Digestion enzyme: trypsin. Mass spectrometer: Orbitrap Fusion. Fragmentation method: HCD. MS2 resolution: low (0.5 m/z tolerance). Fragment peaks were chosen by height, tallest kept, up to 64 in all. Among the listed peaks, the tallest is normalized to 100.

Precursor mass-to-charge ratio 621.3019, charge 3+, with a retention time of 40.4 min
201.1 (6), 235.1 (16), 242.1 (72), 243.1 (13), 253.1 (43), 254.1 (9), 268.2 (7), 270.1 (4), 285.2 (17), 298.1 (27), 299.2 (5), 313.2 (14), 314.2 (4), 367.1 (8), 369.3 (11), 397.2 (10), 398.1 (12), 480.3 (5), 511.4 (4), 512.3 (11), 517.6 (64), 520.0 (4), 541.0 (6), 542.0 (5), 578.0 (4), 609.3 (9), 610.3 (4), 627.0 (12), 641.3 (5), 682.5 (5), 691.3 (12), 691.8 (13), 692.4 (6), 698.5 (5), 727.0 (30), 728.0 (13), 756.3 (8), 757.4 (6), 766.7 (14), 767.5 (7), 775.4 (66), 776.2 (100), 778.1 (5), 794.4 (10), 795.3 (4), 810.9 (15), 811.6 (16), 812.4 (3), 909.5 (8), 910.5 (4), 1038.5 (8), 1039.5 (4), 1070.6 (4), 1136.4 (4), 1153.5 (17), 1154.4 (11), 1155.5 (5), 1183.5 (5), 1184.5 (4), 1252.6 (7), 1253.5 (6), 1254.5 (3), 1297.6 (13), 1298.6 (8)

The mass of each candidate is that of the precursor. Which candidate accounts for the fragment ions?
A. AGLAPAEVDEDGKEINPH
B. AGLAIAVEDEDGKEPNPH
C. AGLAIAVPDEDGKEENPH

Answer: A, AGLAPAEVDEDGKEINPH.

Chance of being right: 0.99
Ions assigned:
235.1	y2-H2O
242.1	b3
253.1	y2
285.2	a4
313.2	b4
367.1	y3
369.3	y6++
480.3	y4
517.6	y14+++
520.0	y9++
609.3	y5
627.0	y11++
691.3	y12++ or b8-H2O
727.0	y13++
775.4	y14++
794.4	y7
795.3	y7 M+1
810.9	y15++
909.5	y8
910.5	y8 M+1
1038.5	y9
1039.5	y9 M+1
1153.5	y10
1154.4	y10 M+1
1252.6	y11